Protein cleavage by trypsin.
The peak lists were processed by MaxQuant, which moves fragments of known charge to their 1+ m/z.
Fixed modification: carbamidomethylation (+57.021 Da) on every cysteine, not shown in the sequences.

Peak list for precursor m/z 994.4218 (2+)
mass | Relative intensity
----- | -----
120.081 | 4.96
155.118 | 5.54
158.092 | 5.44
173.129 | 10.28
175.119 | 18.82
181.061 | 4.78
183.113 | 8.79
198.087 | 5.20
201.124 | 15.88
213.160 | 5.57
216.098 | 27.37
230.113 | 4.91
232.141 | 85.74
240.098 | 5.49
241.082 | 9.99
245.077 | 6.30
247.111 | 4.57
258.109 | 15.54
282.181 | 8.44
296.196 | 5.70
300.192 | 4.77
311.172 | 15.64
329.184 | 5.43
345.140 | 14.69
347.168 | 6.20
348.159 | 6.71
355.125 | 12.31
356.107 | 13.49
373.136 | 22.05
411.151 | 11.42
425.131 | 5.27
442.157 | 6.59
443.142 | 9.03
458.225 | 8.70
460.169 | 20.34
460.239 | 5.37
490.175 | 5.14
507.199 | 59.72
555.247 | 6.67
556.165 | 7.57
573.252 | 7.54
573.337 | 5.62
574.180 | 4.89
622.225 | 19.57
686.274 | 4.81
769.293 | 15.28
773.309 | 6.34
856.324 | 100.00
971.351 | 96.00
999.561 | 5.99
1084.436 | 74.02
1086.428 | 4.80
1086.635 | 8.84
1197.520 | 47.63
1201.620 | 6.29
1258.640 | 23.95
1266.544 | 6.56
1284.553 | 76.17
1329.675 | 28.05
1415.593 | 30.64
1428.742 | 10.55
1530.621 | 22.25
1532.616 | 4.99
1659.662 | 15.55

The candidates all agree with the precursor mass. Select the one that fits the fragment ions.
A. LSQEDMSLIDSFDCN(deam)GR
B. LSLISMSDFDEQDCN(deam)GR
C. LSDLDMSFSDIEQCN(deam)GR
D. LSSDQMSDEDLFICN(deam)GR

A. The b and y ions that match come to 18 for A, 6 for B, 5 for C and 5 for D.

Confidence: almost certain
Labelled peaks:
120.081 imm F
158.092 y1-NH3+
173.129 a2+
175.119 y1+
183.113 b2-H2O+
198.087 int. SQ-H2O
201.124 b2+
216.098 int. SQ
230.113 int. QE-CO
232.141 y2+
240.098 int. QE-H2O
245.077 int. ED
258.109 int. QE
311.172 b3-H2O+
329.184 b3+
345.140 int. SQE
347.168 y3+
355.125 int. QED-H2O
373.136 int. QED
458.225 b4+
460.169 int. SQED
490.175 y4-NH3+
507.199 y4+
573.252 b5+
622.225 y5+
769.293 y6+
773.309 b7-H2O+
856.324 y7+
971.351 y8+
1084.436 y9+
1197.520 y10+
1266.544 y11-H2O+
1284.553 y11+
1415.593 y12+
1530.621 y13+
1659.662 y14+